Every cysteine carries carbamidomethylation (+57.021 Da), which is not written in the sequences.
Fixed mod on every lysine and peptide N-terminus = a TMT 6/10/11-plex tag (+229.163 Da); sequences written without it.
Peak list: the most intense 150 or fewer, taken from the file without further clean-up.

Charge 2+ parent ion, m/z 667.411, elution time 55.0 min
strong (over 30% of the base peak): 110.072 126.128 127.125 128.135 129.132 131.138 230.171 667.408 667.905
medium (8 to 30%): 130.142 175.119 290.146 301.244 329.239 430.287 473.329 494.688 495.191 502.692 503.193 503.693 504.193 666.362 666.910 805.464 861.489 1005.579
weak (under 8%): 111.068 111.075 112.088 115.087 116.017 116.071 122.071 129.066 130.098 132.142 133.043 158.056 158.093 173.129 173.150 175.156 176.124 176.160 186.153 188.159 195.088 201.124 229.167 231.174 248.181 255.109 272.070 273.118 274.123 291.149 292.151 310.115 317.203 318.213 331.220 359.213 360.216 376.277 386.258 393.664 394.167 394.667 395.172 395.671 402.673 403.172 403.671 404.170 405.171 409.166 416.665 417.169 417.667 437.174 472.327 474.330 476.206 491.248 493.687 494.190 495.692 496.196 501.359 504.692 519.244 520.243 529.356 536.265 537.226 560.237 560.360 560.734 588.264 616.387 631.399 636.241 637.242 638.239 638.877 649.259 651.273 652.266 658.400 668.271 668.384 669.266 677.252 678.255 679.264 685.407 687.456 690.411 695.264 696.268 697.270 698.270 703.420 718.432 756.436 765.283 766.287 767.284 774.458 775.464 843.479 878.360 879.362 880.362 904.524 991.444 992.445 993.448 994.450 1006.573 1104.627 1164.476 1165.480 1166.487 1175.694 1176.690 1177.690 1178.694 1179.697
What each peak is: parent²⁺ (667.41) | tag reporter (131.14) | tag reporter (127.13) | tag reporter (129.13) | tag reporter (128.14) | intact tag (230.17) | tag reporter (126.13) | parent²⁺ iso1 (667.91) | tag reporter (130.14) | y2 (473.33) | b1 (329.24) | a1 (301.24) | b2 (430.29) | b7 (861.49) | y8 (1005.58) | y6 (805.46) | y1 (376.28) | y3 (560.36) | b3 (529.36) | b6 (774.46) | b4 (616.39) | b5 (703.42) | y5 (718.43) | y4 (631.40) | parent-H2O²⁺ (658.40) | intact tag iso1 (231.17) | a3 (501.36) | tag reporter iso1 (132.14) | y7 (904.52) | y2 iso1 (474.33) | b5-H2O (685.41) | b7-H2O (843.48) | b6 iso1 (775.46)
Top hit: VTVSSASPK
Confidence: 99%
Formula: C53[13C]8H106N12[15N]2O18
Matched intensity: 58%
Backbone bonds with an ion: 8 of 8
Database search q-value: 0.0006
Neutral mass: 1332.807 Da
Order taken from the database: none

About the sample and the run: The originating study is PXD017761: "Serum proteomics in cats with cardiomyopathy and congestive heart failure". In terms of species, the sample is from Felis catus. Conditions of this sample: material: serum. Proteins were subjected to digestion with trypsin. The data come from Q Exactive.